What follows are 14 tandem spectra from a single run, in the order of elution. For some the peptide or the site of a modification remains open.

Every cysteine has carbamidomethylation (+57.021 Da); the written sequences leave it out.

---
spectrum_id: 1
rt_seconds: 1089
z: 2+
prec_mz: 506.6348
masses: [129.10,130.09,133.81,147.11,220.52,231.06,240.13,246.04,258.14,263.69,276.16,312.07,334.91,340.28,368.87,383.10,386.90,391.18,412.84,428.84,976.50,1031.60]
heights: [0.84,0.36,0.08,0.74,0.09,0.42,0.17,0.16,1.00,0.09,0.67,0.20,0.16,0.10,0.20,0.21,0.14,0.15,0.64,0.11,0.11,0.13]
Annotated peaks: -
Call: no peptide assigned

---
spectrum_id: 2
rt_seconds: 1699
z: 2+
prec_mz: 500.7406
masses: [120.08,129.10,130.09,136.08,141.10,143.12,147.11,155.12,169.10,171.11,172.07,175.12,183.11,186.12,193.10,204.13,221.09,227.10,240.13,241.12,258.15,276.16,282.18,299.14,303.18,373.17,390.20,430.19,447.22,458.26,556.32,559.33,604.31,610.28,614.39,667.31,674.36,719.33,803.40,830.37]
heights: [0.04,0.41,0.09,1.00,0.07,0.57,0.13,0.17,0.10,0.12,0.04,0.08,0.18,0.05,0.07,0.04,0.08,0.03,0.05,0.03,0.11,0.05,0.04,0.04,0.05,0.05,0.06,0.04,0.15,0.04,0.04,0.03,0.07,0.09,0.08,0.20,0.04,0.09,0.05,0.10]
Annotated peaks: {"y1-H2O": 129.10, "y1-NH3": 130.09, "immonium Y": 136.08, "a2": 143.12, "y1": 147.11, "b2": 171.11, "internal GN": 172.07, "internal YG-CO": 193.10, "internal YG": 221.09, "y2-H2O": 258.15, "y2": 276.16, "y3-NH3": 373.17, "y3": 390.20, "y4-NH3": 430.19, "y4": 447.22, "y5": 610.28, "y6": 667.31, "y7": 830.37}
Call: AVYGYGNEK
Assignment confidence: almost certain
Could also be: nothing close

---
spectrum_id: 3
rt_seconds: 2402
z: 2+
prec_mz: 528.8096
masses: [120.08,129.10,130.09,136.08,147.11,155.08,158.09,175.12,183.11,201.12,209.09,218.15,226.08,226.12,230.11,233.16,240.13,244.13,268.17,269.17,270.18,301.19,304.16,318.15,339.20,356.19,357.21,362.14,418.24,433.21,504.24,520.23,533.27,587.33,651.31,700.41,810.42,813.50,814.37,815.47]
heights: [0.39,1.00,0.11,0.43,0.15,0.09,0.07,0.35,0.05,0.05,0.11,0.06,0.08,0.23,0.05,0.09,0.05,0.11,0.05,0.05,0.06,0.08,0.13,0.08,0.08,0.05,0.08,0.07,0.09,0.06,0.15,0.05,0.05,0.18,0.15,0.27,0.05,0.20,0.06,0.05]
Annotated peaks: {"y1-NH3": 158.09, "y1": 175.12, "b2-H2O": 226.12, "b2": 244.13, "b3-H2O": 339.20, "b3": 357.21, "y5": 587.33, "y6": 700.41, "y7": 813.50}
Call: DKLINANLR
Assignment confidence: more likely than not
Could also be: nothing close

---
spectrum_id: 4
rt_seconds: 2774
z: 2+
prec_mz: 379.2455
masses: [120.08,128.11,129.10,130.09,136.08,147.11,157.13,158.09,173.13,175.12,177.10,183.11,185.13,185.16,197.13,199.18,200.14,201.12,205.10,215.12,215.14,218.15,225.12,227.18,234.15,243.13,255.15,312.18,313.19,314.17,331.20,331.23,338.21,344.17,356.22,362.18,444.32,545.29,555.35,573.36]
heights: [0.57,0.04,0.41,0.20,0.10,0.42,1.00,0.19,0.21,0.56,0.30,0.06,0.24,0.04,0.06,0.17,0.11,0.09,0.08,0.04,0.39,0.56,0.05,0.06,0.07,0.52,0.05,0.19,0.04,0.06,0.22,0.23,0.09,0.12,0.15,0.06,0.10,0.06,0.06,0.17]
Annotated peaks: {"y1-H2O": 129.10, "y1-NH3": 130.09, "y1": 147.11, "a2": 157.13, "b2": 185.13, "y2-H2O": 200.14, "y2-NH3": 201.12, "y2": 218.15, "b3": 314.17, "y3": 331.23, "internal LEI-H2O": 338.21, "internal LEI": 356.22, "y4": 444.32, "y5-H2O": 555.35, "y5": 573.36}
Call: ALEIIAK
Assignment confidence: highly likely
Could also be: nothing close

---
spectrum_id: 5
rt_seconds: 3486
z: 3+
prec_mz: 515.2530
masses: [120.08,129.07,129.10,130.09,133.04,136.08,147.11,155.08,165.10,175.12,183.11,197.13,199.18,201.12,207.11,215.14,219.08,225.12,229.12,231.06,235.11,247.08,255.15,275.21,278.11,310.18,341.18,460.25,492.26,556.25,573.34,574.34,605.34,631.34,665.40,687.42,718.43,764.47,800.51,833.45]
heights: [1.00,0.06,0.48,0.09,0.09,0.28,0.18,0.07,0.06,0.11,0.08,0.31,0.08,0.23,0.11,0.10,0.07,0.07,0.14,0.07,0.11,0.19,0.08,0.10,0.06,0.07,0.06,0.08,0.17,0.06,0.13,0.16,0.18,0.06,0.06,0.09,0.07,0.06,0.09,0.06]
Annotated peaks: {"immonium F": 120.08, "y1-H2O": 129.10, "y1-NH3": 130.09, "immonium C(cam)": 133.04, "immonium Y": 136.08, "y1": 147.11, "a2": 215.14, "b2-H2O": 225.12, "y2": 275.21, "y5": 665.40, "y6": 764.47}
Call: ELDDFCVNYIKK
Assignment confidence: more likely than not
Could also be: nothing close

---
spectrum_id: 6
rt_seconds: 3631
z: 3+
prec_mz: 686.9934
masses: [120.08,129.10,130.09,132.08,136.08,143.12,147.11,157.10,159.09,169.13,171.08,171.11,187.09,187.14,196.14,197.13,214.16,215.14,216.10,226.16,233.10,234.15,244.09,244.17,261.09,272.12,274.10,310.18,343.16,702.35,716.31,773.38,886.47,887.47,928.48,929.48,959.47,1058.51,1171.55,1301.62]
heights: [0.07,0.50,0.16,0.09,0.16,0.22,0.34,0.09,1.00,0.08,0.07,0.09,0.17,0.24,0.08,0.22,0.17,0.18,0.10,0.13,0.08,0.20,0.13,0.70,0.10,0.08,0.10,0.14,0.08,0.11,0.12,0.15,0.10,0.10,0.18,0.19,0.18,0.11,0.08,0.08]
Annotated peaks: {"y1-H2O": 129.10, "y1-NH3": 130.09, "y1": 147.11, "immonium W": 159.09, "y2-H2O": 226.16, "y2": 244.17, "internal NEV": 343.16, "y8": 959.47, "y11": 1301.62}
Call: GGWNTELNEVSWNGRDPK
Assignment confidence: about even
Could also be: nothing close

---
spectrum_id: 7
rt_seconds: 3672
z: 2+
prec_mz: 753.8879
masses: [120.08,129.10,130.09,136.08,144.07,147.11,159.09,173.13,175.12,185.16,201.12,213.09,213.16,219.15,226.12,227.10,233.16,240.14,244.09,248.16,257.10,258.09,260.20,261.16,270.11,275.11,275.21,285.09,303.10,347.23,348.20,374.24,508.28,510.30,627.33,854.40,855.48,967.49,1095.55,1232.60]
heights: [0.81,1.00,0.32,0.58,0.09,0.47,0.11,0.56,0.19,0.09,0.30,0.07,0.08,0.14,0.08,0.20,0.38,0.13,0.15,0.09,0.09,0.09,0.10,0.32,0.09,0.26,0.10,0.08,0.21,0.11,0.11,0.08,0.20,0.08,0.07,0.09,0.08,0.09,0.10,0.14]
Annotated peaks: {"y1-H2O": 129.10, "y1-NH3": 130.09, "immonium Y": 136.08, "y1": 147.11, "y2": 260.20, "a3": 270.11, "y3": 347.23, "y4": 510.30}
Call: [Gln->pyro-Glu]-QGEEKESIIYSLK
Assignment confidence: more likely than not
Could also be: nothing close

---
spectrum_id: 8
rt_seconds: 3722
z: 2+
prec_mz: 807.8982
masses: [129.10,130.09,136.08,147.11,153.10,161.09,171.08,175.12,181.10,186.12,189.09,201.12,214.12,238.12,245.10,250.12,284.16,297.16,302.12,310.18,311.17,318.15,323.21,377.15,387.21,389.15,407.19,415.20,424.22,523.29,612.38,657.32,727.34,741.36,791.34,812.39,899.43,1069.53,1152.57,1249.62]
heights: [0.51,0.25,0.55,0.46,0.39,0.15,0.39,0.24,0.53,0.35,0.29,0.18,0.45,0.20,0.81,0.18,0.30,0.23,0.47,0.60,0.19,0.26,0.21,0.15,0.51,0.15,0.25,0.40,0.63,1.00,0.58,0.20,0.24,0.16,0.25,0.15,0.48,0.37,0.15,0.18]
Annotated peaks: -
Call: unidentified

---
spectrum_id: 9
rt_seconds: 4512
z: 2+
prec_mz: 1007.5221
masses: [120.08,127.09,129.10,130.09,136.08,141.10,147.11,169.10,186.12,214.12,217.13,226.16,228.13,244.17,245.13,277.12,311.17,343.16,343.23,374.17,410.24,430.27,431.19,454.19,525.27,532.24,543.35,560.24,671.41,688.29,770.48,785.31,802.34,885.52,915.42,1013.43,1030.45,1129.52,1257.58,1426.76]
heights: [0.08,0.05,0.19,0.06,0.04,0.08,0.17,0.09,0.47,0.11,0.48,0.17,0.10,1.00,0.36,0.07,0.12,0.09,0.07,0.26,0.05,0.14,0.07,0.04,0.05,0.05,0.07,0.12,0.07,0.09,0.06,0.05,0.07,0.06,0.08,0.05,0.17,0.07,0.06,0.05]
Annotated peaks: -
Call: none found

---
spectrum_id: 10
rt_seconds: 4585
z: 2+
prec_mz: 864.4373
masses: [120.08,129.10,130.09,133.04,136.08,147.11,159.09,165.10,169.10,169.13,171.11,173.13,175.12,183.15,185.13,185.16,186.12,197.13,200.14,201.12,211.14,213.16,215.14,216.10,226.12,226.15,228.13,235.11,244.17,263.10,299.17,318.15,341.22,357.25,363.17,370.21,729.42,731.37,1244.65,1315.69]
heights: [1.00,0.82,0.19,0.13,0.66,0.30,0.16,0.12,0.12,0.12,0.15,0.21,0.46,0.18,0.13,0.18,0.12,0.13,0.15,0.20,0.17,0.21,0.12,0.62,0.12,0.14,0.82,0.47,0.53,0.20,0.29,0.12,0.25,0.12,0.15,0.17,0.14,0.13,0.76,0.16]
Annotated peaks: {"immonium F": 120.08, "y1-H2O": 129.10, "y1-NH3": 130.09, "immonium C(cam)": 133.04, "immonium Y": 136.08, "y1": 147.11, "b2": 216.10, "y2-H2O": 226.15, "y2": 244.17, "y3": 357.25, "b3": 363.17, "y7": 729.42}
Call: TNFCTYLVGESVLPK
Assignment confidence: highly likely
Could also be: nothing close

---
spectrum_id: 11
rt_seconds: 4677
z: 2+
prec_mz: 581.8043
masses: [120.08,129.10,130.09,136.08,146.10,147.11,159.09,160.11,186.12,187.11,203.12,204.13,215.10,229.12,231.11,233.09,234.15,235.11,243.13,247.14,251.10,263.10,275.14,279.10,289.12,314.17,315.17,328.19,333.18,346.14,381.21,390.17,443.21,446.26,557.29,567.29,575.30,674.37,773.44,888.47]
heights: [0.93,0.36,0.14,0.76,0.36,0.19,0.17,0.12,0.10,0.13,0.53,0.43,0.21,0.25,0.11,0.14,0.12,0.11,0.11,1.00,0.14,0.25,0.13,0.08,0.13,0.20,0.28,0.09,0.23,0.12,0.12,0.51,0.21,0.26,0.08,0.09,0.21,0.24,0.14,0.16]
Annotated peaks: -
Call: not identified

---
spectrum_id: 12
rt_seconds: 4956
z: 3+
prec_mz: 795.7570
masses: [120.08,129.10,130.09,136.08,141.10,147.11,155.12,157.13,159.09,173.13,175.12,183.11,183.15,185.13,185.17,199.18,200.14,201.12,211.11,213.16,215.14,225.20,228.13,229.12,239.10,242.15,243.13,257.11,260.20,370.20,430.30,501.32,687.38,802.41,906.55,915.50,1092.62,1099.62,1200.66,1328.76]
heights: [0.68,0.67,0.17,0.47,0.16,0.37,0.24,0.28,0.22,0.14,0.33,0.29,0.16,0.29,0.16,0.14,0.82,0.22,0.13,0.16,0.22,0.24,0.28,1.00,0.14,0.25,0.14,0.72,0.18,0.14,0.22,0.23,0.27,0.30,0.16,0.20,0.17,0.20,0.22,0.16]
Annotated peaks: {"y1": 175.12, "a2": 200.14, "b2-NH3": 211.11, "b2": 228.13, "y4": 501.32, "y6": 687.38, "y7": 802.41, "y8": 915.50, "y10": 1099.62, "y11": 1200.66, "y12": 1328.76}
Call: NIEDTIEEIKTALLDADVNLR
Assignment confidence: highly likely
Could also be: nothing close

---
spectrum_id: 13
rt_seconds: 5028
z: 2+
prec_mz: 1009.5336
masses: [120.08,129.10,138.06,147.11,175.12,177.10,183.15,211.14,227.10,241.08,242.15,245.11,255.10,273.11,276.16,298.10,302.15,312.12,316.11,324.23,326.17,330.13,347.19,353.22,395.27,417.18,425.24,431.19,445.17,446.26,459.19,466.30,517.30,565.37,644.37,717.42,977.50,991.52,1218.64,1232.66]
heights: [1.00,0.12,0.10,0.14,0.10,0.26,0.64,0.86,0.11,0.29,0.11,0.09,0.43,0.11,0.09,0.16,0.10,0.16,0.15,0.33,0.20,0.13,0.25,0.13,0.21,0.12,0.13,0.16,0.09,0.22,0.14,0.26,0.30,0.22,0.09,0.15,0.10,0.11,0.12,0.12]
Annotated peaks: -
Call: none found

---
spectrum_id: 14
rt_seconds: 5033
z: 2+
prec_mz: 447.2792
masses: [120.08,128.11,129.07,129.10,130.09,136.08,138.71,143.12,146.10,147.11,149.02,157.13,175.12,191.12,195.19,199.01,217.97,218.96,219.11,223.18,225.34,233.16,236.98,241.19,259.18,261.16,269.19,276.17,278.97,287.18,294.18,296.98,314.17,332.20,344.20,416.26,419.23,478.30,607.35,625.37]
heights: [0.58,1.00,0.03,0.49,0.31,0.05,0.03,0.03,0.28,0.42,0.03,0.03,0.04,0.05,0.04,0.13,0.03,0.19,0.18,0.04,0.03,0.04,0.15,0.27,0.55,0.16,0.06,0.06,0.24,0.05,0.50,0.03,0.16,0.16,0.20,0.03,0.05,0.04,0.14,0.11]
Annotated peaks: -
Call: no reliable match

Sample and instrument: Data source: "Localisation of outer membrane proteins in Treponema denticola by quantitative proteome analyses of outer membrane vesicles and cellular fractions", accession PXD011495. Material from Treponema denticola ATCC 35405 was analysed. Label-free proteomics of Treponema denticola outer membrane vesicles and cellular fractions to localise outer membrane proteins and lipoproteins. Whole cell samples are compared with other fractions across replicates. Sample details: strain: ATCC 35405. The protease used was trypsin. Data were collected with HCD fragmentation on Q Exactive.